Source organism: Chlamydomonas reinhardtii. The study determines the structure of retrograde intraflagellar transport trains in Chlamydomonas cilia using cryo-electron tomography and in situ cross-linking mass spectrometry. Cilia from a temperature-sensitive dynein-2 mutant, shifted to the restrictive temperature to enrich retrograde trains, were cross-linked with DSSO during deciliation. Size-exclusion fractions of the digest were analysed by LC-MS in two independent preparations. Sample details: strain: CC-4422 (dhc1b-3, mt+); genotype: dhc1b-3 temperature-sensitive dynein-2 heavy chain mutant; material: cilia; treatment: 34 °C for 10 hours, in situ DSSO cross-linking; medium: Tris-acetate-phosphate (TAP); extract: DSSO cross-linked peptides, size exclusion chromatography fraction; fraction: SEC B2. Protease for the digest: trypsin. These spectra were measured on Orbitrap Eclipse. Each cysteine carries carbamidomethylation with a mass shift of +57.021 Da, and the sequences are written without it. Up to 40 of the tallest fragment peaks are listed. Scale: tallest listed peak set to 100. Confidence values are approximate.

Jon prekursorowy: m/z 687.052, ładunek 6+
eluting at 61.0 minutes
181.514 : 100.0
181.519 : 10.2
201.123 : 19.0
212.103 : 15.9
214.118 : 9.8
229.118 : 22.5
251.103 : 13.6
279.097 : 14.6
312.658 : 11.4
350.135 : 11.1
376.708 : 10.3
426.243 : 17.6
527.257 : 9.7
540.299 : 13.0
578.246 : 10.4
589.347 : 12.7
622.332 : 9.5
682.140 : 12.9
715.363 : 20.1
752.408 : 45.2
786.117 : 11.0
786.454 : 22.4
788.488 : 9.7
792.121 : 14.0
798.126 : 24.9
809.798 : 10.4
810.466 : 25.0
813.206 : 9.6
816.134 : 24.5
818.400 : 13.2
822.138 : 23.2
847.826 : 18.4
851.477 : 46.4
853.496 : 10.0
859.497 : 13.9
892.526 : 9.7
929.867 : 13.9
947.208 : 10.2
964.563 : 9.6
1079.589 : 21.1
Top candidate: LHGLPAYVLDYADLIAPNLVEKPFLKPVVITGPTTGER
Conf.: low, 60%
Not ruled out: none
Assignments:
851.477  b8
752.408  b7
798.126  y22+++
1079.589  b10
426.243  b8++
859.497  y24+++
818.400  y8
540.299  b10++
589.347  b6
350.135  int. DYA
376.708  b7++
964.563  b9